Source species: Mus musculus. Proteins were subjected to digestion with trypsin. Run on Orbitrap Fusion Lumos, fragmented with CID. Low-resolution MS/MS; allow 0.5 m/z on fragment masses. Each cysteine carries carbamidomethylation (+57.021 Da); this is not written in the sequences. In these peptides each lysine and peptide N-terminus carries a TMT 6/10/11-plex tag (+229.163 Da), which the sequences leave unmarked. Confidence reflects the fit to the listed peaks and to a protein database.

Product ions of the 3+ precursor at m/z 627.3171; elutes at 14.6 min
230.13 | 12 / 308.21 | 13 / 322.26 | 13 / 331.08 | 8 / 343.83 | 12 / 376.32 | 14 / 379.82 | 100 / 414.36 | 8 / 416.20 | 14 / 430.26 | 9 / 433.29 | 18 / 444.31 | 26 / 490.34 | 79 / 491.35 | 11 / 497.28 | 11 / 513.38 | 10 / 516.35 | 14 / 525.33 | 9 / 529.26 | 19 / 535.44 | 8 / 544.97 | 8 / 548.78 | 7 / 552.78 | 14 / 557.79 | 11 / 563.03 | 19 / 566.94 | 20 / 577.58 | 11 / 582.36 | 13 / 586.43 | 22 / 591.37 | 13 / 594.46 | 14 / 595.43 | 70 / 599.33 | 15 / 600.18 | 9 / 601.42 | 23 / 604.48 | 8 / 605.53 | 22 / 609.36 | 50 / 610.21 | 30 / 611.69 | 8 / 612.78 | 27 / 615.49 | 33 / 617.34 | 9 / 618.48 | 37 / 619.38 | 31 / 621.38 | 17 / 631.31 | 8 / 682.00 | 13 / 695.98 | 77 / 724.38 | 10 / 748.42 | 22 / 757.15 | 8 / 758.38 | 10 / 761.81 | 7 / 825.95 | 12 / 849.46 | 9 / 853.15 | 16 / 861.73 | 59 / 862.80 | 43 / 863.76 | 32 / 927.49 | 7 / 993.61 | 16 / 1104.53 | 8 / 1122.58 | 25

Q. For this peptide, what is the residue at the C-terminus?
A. K = lysine.

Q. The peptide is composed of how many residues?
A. It contains 14 residues.

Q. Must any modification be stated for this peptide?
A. No, nothing to report.

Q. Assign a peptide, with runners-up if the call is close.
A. GRAEDEGSTEEGGK
Assignment confidence: confident

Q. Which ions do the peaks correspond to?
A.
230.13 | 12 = unassigned / 308.21 | 13 = unassigned / 322.26 | 13 = b4++ / 331.08 | 8 = unassigned / 343.83 | 12 = unassigned / 376.32 | 14 = y1 / 379.82 | 100 = b5++ / 414.36 | 8 = unassigned / 416.20 | 14 = unassigned / 430.26 | 9 = unassigned / 433.29 | 18 = y2 / 444.31 | 26 = b6++ / 490.34 | 79 = y3 / 491.35 | 11 = y3 13C / 497.28 | 11 = y8++ or b3-NH3 / 513.38 | 10 = unassigned / 516.35 | 14 = b8++ / 525.33 | 9 = unassigned / 529.26 | 19 = unassigned / 535.44 | 8 = unassigned / 544.97 | 8 = unassigned / 548.78 | 7 = unassigned / 552.78 | 14 = unassigned / 557.79 | 11 = b9-H2O++ / 563.03 | 19 = unassigned / 566.94 | 20 = b9++ / 577.58 | 11 = unassigned / 582.36 | 13 = unassigned / 586.43 | 22 = unassigned / 591.37 | 13 = unassigned / 594.46 | 14 = unassigned / 595.43 | 70 = unassigned / 599.33 | 15 = unassigned / 600.18 | 9 = unassigned / 601.42 | 23 = y4-H2O / 604.48 | 8 = unassigned / 605.53 | 22 = unassigned / 609.36 | 50 = unassigned / 610.21 | 30 = unassigned / 611.69 | 8 = unassigned / 612.78 | 27 = unassigned / 615.49 | 33 = unassigned / 617.34 | 9 = unassigned / 618.48 | 37 = unassigned / 619.38 | 31 = unassigned / 621.38 | 17 = precursor-H2O+++ / 631.31 | 8 = b10++ / 682.00 | 13 = unassigned / 695.98 | 77 = b11++ / 724.38 | 10 = b12++ / 748.42 | 22 = y5 / 757.15 | 8 = unassigned / 758.38 | 10 = b5 / 761.81 | 7 = unassigned / 825.95 | 12 = unassigned / 849.46 | 9 = y6 / 853.15 | 16 = unassigned / 861.73 | 59 = unassigned / 862.80 | 43 = unassigned / 863.76 | 32 = unassigned / 927.49 | 7 = b7-NH3 / 993.61 | 16 = y8 / 1104.53 | 8 = y9-H2O or a9 / 1122.58 | 25 = y9

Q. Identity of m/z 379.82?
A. At m/z 379.82 the ion is b5++, which denotes the first 5 residues (GRAED), charge 2+.

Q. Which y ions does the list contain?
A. y1, y2, y3, y5, y6, y8 and y9.

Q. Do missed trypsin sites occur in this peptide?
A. The peptide has 1, after R2.